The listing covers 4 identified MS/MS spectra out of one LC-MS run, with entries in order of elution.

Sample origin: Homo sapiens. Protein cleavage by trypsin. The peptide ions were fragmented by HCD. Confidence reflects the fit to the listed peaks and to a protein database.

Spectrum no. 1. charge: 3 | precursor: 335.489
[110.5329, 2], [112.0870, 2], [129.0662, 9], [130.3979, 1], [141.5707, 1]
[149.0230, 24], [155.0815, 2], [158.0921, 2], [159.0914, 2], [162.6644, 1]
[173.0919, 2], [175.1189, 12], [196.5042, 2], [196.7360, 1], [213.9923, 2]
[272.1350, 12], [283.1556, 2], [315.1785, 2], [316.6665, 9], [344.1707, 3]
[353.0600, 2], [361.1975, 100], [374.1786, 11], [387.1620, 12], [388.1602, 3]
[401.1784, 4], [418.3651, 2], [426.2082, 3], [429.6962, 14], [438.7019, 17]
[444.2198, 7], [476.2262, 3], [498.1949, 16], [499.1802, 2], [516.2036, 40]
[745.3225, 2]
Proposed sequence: GAEDRDWR, probability 99%
Explained peaks: imm. R-NH3 = 112.0870, b2 = 129.0662, y1-NH3 = 158.0921, imm. W = 159.0914, y1 = 175.1189, int(DR) = 272.1350, y4(2+) = 316.6665, y2-NH3 = 344.1707, y2 = 361.1975, y5(2+) = 374.1786, int(DRD) = 387.1620, int(EDR) = 401.1784, y6-H2O(2+) = 429.6962, y6(2+) = 438.7019, y3 = 476.2262, int(EDRD) = 516.2036

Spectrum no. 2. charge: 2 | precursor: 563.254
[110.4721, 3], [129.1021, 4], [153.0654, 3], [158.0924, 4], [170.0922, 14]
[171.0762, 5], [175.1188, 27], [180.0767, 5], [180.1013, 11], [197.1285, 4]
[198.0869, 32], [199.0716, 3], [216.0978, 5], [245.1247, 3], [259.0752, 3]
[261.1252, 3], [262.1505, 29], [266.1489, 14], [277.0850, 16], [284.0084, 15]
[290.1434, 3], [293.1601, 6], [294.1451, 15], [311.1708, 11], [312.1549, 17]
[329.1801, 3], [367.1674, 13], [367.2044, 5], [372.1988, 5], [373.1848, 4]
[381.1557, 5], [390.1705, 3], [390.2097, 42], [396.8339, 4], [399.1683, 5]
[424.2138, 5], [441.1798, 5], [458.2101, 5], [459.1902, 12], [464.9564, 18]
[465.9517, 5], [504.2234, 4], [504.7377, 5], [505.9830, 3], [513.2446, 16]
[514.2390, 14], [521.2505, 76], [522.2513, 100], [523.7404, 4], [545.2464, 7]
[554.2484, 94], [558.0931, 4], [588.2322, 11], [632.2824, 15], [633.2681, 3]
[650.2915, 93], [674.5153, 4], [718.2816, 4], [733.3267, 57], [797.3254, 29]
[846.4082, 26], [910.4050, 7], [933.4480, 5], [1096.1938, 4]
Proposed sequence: QSLM(ox)EMQSR, probability 99%
Explained peaks: y1-NH3 = 158.0924, y1 = 175.1188, b2-H2O = 198.0869, b2-NH3 = 199.0716, b2 = 216.0978, y2-NH3 = 245.1247, int(M(ox)E-H2O) = 259.0752, y4(2+) = 261.1252, y2 = 262.1505, int(M(ox)E) = 277.0850, b3-H2O = 311.1708, b3-NH3 = 312.1549, b3 = 329.1801, y6-CH4SO(2+) = 367.1674, y3-H2O = 372.1988, y3-NH3 = 373.1848, int(LM(ox)E) = 390.1705, y3 = 390.2097, y6(2+) = 399.1683, b4-H2O = 458.2101, b4-NH3 = 459.1902, y4-NH3 = 504.2234, y4 = 521.2505, precursor-H2O(2+) = 554.2484, b5-NH3 = 588.2322, y5-H2O = 632.2824, y5-NH3 = 633.2681, y5 = 650.2915, b6-H2O = 718.2816, y6-CH4SO = 733.3267, y6 = 797.3254, y7-CH4SO = 846.4082, y7 = 910.4050, y8-CH4SO = 933.4480

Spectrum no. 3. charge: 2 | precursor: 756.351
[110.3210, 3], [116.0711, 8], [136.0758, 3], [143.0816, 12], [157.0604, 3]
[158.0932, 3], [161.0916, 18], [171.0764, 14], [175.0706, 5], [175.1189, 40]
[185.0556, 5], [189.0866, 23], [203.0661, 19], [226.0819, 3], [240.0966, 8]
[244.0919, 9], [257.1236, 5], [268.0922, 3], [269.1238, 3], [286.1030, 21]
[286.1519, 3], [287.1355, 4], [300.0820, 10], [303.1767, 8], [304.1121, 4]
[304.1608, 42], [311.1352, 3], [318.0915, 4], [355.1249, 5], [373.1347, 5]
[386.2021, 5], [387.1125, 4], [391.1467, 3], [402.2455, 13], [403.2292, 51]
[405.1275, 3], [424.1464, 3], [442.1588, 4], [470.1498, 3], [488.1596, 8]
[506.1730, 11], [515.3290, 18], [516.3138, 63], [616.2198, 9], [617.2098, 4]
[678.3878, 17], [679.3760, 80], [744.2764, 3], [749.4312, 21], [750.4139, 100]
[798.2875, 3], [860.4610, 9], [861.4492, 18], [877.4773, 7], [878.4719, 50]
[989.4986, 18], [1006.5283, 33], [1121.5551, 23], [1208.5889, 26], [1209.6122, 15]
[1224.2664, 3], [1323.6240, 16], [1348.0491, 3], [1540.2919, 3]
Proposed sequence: TSDSDQQAYLVQ(deam)R, probability 99%
Explained peaks: imm. Y = 136.0758, y1-NH3 = 158.0932, a2 = 161.0916, b2-H2O = 171.0764, int(SD-CO) = 175.0706, y1 = 175.1189, int(SD-H2O) = 185.0556, b2 = 189.0866, int(SD) = 203.0661, int(DQ) = 244.0919, int(QQ) = 257.1236, b3-H2O = 286.1030, y2-H2O = 286.1519, y2-NH3 = 287.1355, int(DSD-H2O) = 300.0820, b3 = 304.1121, y2 = 304.1608, int(DSD) = 318.0915, b4-H2O = 373.1347, y3-NH3 = 386.2021, b4 = 391.1467, y3 = 403.2292, int(SDSD) = 405.1275, b5-H2O = 488.1596, b5 = 506.1730, y4 = 516.3138, b6-H2O = 616.2198, b6-NH3 = 617.2098, y5 = 679.3760, b7-H2O = 744.2764, y6 = 750.4139, y7-NH3 = 861.4492, y7 = 878.4719, y8-NH3 = 989.4986, y8 = 1006.5283, y9 = 1121.5551, y10 = 1208.5889, y11 = 1323.6240

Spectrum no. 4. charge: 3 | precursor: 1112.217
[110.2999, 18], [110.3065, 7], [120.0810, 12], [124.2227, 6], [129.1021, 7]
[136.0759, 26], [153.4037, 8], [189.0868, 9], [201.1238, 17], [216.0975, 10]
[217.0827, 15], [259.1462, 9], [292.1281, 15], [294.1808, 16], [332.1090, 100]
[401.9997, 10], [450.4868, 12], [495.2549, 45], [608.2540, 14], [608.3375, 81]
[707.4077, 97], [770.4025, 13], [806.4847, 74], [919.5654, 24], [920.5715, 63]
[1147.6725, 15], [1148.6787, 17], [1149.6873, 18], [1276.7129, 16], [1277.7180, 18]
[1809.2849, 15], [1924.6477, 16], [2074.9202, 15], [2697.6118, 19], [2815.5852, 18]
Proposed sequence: SEDIYQIVGHEGTDSQADLEDIIVVLNSFK, probability 90%
Explained peaks: imm. F = 120.0810, y1-H2O = 129.1021, imm. Y = 136.0759, a2 = 189.0868, int(SQ) = 216.0975, b2 = 217.0827, int(YQ) = 292.1281, y2 = 294.1808, b3 = 332.1090, y4 = 495.2549, b5 = 608.2540, y5 = 608.3375, y6 = 707.4077, y7 = 806.4847, y8 = 919.5654, y10 = 1147.6725, y10 isotope = 1148.6787, y10 2nd isotope = 1149.6873, y11 = 1276.7129, y11 isotope = 1277.7180